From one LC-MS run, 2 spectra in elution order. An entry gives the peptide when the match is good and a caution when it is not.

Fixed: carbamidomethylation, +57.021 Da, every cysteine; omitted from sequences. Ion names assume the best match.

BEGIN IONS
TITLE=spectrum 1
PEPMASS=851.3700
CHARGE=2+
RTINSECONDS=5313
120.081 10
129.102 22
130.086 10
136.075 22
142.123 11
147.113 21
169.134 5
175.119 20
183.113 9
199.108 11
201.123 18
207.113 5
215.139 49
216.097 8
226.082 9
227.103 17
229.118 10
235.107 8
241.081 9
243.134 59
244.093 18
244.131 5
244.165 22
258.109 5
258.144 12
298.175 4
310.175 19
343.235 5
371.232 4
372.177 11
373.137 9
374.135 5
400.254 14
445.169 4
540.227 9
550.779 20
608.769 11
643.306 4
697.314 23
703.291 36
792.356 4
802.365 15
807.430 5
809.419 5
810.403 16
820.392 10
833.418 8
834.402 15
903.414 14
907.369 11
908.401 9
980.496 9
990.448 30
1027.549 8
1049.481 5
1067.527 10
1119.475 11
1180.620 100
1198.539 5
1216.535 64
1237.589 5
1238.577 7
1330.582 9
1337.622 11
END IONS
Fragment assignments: 147.113 y1, 310.175 y2, 540.227 y4, 703.291 y5, 802.365 y6, 903.414 y7, 990.448 y8, 1119.475 y9, 1216.535 y10, 608.769 y10^2+, 1330.582 y11, 243.134 b2, 372.177 b3, 129.102 y1-18, 130.086 y1-17, 1198.539 y10-18, 215.139 a2, 183.113 int. TV-18, 199.108 int. PE-28, 201.123 int. TV, 216.097 int. EN-28, 226.082 int. EN-18, 227.103 int. PE, 244.093 int. EN, 373.137 int. EEN, 136.075 imm Y
Putative IDs:
1. LEENPESTVYDDYK, probability 90%
Modified residues: none; Chemical formula: C74H108N16O30; Bonds covered: 11 of 13; Species: Homo sapiens; Measured neutral mass: 1700.725 Da

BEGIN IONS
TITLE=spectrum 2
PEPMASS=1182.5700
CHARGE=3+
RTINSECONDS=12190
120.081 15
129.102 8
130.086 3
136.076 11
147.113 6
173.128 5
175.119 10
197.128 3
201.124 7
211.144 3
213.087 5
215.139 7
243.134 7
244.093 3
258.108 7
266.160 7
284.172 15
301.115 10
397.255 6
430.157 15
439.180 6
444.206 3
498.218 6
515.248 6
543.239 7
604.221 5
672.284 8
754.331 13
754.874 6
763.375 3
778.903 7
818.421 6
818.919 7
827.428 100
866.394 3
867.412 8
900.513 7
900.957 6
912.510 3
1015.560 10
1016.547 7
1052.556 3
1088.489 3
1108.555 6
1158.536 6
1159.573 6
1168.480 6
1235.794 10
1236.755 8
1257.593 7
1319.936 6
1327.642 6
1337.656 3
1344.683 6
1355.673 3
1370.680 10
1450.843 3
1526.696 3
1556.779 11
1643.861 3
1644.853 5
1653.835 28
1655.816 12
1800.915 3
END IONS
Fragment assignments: 147.113 y1, 284.172 y2, 397.255 y3, 900.513 y7, 1015.560 y8, 1556.779 y13, 778.903 y13^2+, 1653.835 y14, 827.428 y14^2+, 1800.915 y15, 900.957 y15^2+, 129.102 y1-18, 130.086 y1-17, 266.160 y2-18, 818.421 y14-18^2+, 818.919 y14-17^2+, 173.128 int. SI-28, 201.124 int. SI, 213.087 int. PD, 215.139 int. EI-28, 243.134 int. EI, 439.180 int. PPDE, 120.081 imm F, 136.076 imm Y
Putative IDs:
1. GQ[Deamidated]EIELECGTQLCLLFPPDESIDLYQVIHK, probability 35%
2. GQEIELECGTQ[Deamidated]LCLLFPPDESIDLYQVIHK, probability 30%
3. GQEIELECGTQLCLLFPPDESIDLYQVIHK selected as M+1, probability 20%
Species: Homo sapiens; Measured neutral mass: 3544.688 Da

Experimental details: Sample: Homo sapiens. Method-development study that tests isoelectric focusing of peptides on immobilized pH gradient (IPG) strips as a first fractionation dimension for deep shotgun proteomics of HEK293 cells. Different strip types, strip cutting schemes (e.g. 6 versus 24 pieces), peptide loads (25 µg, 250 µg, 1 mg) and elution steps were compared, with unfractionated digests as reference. Peptides were fragmented with HCD.